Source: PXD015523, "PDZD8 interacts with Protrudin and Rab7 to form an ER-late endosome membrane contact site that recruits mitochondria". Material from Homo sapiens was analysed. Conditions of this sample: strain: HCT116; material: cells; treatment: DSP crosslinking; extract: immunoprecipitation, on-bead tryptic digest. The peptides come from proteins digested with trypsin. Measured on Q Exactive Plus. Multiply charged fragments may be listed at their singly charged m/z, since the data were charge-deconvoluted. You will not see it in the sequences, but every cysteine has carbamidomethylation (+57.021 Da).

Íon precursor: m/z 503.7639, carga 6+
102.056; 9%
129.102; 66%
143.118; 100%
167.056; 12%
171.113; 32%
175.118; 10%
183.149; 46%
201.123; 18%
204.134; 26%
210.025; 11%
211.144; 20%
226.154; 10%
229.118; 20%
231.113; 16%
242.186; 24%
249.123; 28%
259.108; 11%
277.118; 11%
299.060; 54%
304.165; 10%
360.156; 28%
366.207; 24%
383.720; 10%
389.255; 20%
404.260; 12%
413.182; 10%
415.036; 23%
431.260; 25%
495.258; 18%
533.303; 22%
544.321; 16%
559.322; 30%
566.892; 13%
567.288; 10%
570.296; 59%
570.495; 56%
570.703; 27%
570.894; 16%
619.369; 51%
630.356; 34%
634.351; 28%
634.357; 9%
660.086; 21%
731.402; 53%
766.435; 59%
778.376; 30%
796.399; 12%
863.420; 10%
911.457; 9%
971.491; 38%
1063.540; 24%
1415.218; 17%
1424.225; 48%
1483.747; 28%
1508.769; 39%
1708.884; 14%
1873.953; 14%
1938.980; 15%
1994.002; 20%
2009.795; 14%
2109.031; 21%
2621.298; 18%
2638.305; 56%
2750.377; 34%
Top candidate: AVPLNASKQDGPMPKPHSVSLNDTETRK
Reliability: 0.90
Elemental formula: C128H213N39O43S
Precursor mass error: -0.1 ppm
Explained intensity: 34%
Cleavages seen: 11 of 27
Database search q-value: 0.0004
From protein: Vesicle-associated membrane protein-associated protein A (VAPA, Q9P0L0)
Residues: 147-174
Organism: Homo sapiens
Stretches of unproven order: A1-V2, L4-Q9, G11-M13, P14-K15, P16-V19, S20-L21, N22-D23, T26-K28
Peak identities:
m/z 102.06: imm E
m/z 129.10: y1-H2O
m/z 143.12: a2
m/z 171.11: b2
m/z 404.26: y3
m/z 495.26: y13 3+
m/z 533.30: y4
m/z 570.30: y15 3+
m/z 634.35: y5
m/z 863.42: y7
m/z 911.46: y16-H2O 2+
m/z 1063.54: y9
m/z 1415.22: y26-H2O 2+
m/z 1424.23: y26 2+
m/z 1483.75: y13
m/z 1708.88: y15
m/z 1994.00: y18
m/z 2109.03: y19
m/z 2750.38: y25